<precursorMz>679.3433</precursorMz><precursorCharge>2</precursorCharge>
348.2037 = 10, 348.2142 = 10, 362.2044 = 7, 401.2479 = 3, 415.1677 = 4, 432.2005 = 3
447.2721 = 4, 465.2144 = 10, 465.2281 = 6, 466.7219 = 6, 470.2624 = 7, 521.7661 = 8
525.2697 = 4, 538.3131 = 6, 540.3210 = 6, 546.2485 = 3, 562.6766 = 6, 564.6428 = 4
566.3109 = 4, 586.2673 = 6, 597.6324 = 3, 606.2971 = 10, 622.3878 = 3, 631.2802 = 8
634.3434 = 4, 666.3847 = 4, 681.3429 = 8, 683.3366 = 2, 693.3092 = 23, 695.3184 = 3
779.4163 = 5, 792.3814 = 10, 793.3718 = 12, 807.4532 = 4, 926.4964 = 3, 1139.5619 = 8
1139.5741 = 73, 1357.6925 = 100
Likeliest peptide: FAPLHVFNPC[+57.0215]R, probability 99%
Chemical formula: C63H92N18O14S
Matched intensity: 39%
Backbone bonds with an ion: 7 of 10
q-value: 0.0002
Protein match: Ubiquinone biosynthesis O-methyltransferase (ubiG, B8H209)
Protein's organism: Caulobacter vibrioides
Measured neutral mass: 1356.672 Da
Fragment matches: {"348.2037": "internal PLH", "415.1677": "y3-NH3", "432.2005": "y3", "447.2721": "internal PLHV", "465.2281": "y7++", "521.7661": "y8++", "538.3131": "a5", "546.2485": "y4", "566.3109": "b5", "693.3092": "y5", "792.3814": "y6", "926.4964": "b8", "1139.5741": "y9"}

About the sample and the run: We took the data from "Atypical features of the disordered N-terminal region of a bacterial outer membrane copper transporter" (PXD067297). Sampled organism(s): Caulobacter vibrioides NA1000. Conditions of this sample: strain: NA1000; medium: PYE. Peptides were produced with trypsin as the protease. The peptides were measured on timsTOF Pro.